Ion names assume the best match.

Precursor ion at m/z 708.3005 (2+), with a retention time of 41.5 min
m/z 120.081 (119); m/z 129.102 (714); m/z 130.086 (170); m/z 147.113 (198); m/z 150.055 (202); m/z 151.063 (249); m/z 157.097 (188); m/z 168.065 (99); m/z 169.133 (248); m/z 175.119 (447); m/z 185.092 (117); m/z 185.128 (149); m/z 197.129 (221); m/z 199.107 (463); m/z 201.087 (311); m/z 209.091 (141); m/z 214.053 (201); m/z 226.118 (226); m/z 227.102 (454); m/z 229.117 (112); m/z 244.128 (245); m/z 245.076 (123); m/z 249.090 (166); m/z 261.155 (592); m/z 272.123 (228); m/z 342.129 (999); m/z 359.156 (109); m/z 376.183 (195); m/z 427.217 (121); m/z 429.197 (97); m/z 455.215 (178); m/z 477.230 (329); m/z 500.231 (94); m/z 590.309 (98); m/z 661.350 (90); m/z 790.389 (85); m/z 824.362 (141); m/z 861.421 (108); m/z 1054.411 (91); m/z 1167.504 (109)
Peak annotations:
- y1, 175.119
- y6, 824.362
- y8, 1054.411
- y9, 1167.504
- b2, 249.090
- b2-64, 185.092
- immonium F, 120.081
Proposed sequence: TM(ox)LDDLC(cam)NFDR
Chance of being right: 0.90
Runners-up: none
Modified residues: oxidation on M2 and carbamidomethylation on C7
Formula: C57H90N16O22S2
Precursor error: +0.5 ppm
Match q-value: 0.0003
Measured neutral mass: 1414.586 Da
Order not shown by the fragments: T1-M2, L6-D10
Probable co-eluting peptide: VPEDLAEAITDNK, 2+, precursor 707.86. Ions: y1 147.113, b2 197.129, y2 261.155, y3 376.183, y4 477.230, y5 590.309, y6 661.350, y7 790.389, y8 861.421

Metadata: Protein digestion was performed with trypsin. Fragmentation = HCD.